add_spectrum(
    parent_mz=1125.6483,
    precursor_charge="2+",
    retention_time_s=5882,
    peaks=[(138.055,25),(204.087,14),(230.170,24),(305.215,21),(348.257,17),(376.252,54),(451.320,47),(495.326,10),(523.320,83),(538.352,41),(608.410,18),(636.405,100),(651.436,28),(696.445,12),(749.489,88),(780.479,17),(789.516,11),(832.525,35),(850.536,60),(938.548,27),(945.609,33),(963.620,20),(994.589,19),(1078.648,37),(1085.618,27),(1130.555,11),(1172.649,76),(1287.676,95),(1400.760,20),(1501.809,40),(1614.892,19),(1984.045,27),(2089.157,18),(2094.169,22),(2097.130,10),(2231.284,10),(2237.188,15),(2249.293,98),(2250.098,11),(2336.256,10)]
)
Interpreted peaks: y1 +K[TMTpro] 451.320, y2 +S 538.352, y3 +L 651.436, y4 +E 780.479, y6 +GT 938.548, y7 +F 1085.618, y8 +S 1172.649, y9 +N[Deamidated] 1287.676, y10 +I 1400.760, y11 +T 1501.809, y12 +I 1614.892, b1 +[TMTpro]-A 376.252, b2 +F 523.320, b3 +I 636.405, b4 +I 749.489, b5 +T 850.536, b6 +I 963.620, b7 +N[Deamidated] 1078.648, b5-H2O 832.525, b6-H2O 945.609, a1 348.257, a2 495.326, a3 608.410, cleaved tag 305.215
Best match: [TMTpro]-AFIITIN[Deamidated]SFGTELSK[TMTpro] [firm, 99%]
Modifications: a TMTpro tag on the N-terminus, deamidation on N7 and a TMTpro tag on K15; Theoretical neutral mass: 2249.2804 Da; Error: +0.7 ppm; Explained intensity: 75%; Backbone bonds with an ion: 13 of 14; From protein: ATPase H+ transporting V0 subunit D1 (Atp6v0d1, F7FFW7); Organism: Rattus norvegicus; Observed mass: 2249.282 Da; Residues whose order the peaks leave open: G10-T11

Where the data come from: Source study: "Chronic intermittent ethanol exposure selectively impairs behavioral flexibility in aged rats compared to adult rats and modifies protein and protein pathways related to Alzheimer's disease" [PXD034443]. Sample organism: Rattus norvegicus. The sample: material: hippocampus; time: young adult (8 weeks old at start); tmt mix: ethanol gavage and water gavage rats; fraction: 13. Proteolysis: trypsin. MS/MS acquired on Q Exactive HF.